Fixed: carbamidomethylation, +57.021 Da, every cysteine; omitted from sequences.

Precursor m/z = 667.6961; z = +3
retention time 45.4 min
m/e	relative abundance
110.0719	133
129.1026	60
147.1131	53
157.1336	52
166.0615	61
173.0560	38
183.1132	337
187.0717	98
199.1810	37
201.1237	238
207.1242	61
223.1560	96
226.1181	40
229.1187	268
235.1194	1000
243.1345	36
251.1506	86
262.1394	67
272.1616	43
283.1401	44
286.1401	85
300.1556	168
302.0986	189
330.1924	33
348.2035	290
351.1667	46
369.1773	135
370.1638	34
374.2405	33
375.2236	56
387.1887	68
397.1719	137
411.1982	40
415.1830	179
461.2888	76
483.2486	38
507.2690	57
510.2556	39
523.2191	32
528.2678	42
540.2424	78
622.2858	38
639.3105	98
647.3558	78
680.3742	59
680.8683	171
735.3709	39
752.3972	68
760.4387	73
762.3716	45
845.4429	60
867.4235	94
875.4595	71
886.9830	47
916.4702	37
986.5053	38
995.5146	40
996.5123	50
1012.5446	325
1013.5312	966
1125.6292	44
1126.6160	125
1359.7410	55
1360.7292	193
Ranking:
#1 LDGEIIPHIPANQEVLN(deam)K, probability 95%
Monoisotopic mass: 2000.0579 Da | Precursor error: +4.3 ppm | Cleavages seen: 12 of 17 | Neutral mass: 2000.066 Da
Marked peaks: 147.1131: y1, 262.1394: y2, 375.2236: y3, 845.4429: y7, 916.4702: y8, 1013.5312: y9, 507.2690: y9(2+), 1126.6160: y10, 1360.7292: y12, 680.8683: y12(2+), 886.9830: y16(2+), 229.1187: b2, 286.1401: b3, 415.1830: b4, 528.2678: b5, 875.4595: b8, 129.1026: y1-H2O, 995.5146: y9-H2O, 996.5123: y9-NH3, 397.1719: b4-H2O, 510.2556: b5-H2O, 201.1237: a2, 387.1887: a4, 173.0560: int. DG, 187.0717: int. GE, 207.1242: int. PH-CO, 223.1560: int. HI-CO, 235.1194: int. PH, 243.1345: int. EI, 251.1506: int. HI, 283.1401: int. PAN, 300.1556: int. GEI, 302.0986: int. DGE, 348.2035: int. IPH, 411.1982: int. PANQ, 461.2888: int. IIPH, 540.2424: int. PANQE, 639.3105: int. PANQEV, 110.0719: H immonium

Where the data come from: Derived from Homo sapiens. Enzymatic digestion was performed using trypsin. Precursors were fragmented using HCD.